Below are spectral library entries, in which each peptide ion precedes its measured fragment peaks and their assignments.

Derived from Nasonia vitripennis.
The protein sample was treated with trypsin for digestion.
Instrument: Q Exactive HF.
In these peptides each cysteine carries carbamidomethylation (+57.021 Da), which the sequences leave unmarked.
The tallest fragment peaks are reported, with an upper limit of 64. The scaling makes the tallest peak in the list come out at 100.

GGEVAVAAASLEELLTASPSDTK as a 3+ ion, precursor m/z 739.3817
159.091 → 8.9;
171.113 → 20.9 (VA internal);
173.129 → 10.0 (SL-CO internal);
175.119 → 15.9;
199.180 → 11.6;
200.139 → 8.8;
201.123 → 17.5 (SL internal);
215.138 → 12.1 (LT internal);
216.098 → 7.7 (a3);
228.134 → 8.3;
242.149 → 20.0 (AVA internal);
243.132 → 13.0 (LE internal);
244.092 → 38.2 (b3);
248.160 → 16.6 (y2);
284.196 → 7.9;
303.213 → 14.9;
315.128 → 11.2;
315.165 → 12.2 (a4);
329.185 → 7.5;
343.160 → 18.1 (b4);
369.176 → 9.9;
372.178 → 11.2 (LEE internal);
386.204 → 11.6 (a5);
414.196 → 37.8 (b5);
478.259 → 7.4;
485.235 → 9.5;
513.265 → 18.5 (b6);
547.271 → 67.1 (y5);
556.271 → 7.4;
584.301 → 14.7 (b7);
602.325 → 7.7;
634.303 → 73.7 (y6);
643.331 → 7.3;
655.341 → 13.3 (b8);
672.316 → 11.8;
705.340 → 50.3 (y7);
726.373 → 15.7 (b9);
751.843 → 8.6;
785.403 → 9.2;
788.379 → 8.6 (y8-H2O);
801.344 → 8.7;
806.388 → 100.0 (y8);
813.414 → 9.1 (b10);
897.480 → 10.1;
898.472 → 7.7;
901.452 → 19.9 (y9-H2O);
901.937 → 10.8;
910.427 → 10.4;
911.430 → 11.2;
919.472 → 49.1 (y9);
956.451 → 8.2;
981.472 → 15.5;
982.466 → 20.3;
1032.552 → 16.4 (y10);
1118.641 → 7.9;
1161.596 → 11.5 (y11);
1167.519 → 7.3;
1168.540 → 10.5;
1169.546 → 10.8;
1184.581 → 10.4 (b13);
1240.593 → 7.6;
1290.633 → 10.3 (y12);
1501.679 → 9.2;
1502.668 → 10.1
Match confidence: 0.99

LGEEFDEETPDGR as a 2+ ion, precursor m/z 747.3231
120.081 → 7.8 (immonium F);
129.102 → 6.7;
143.118 → 6.4 (a2);
159.076 → 6.1 (GE-CO internal);
171.113 → 43.1 (b2);
175.119 → 5.6 (y1);
187.071 → 31.6 (GE internal);
213.087 → 2.3 (PD internal);
231.096 → 5.6 (ET internal);
232.140 → 74.8 (y2);
241.081 → 10.6 (EE-H2O internal);
245.076 → 7.4 (DE internal);
249.124 → 2.0 (EF-CO internal);
259.091 → 21.5 (EE internal);
261.158 → 2.5;
263.101 → 5.2 (FD internal);
272.159 → 7.2 (a3);
277.117 → 4.8 (EF internal);
298.101 → 2.2 (GEE-H2O internal);
300.155 → 34.8 (b3);
316.114 → 32.1 (GEE internal);
347.166 → 5.6 (y3);
366.165 → 6.5;
374.126 → 6.2;
383.190 → 2.5;
384.185 → 4.8;
392.141 → 6.9 (EFD internal);
401.201 → 9.6 (a4);
402.200 → 5.9;
406.159 → 3.1 (EEF internal);
411.185 → 6.6 (b4-H2O);
427.191 → 6.3 (y4-NH3);
429.197 → 26.1 (b4);
444.219 → 85.1 (y4);
463.181 → 5.9 (GEEF internal);
501.241 → 3.2;
503.175 → 6.1;
521.185 → 3.0 (EEFD internal);
531.244 → 7.9;
544.225 → 2.2;
545.268 → 58.6 (y5);
548.270 → 6.7 (a5);
576.267 → 5.8 (b5);
578.205 → 2.6;
656.298 → 3.3 (y6-H2O);
673.274 → 2.1;
674.310 → 50.7 (y6);
691.286 → 6.6 (b6);
738.319 → 3.1 (precursor-H2O^2);
755.412 → 2.1;
785.343 → 11.2 (y7-H2O);
803.179 → 2.0;
803.351 → 55.8 (y7);
820.325 → 2.6;
854.974 → 2.0;
900.366 → 3.0 (y8-H2O);
918.379 → 100.0 (y8);
1047.432 → 6.2 (y9-H2O);
1065.446 → 86.5 (y9);
1176.468 → 6.9 (y10-H2O);
1194.490 → 34.9 (y10);
1323.537 → 6.3 (y11);
1362.542 → 2.0 (y12-H2O);
1380.538 → 22.6
Match confidence: 0.99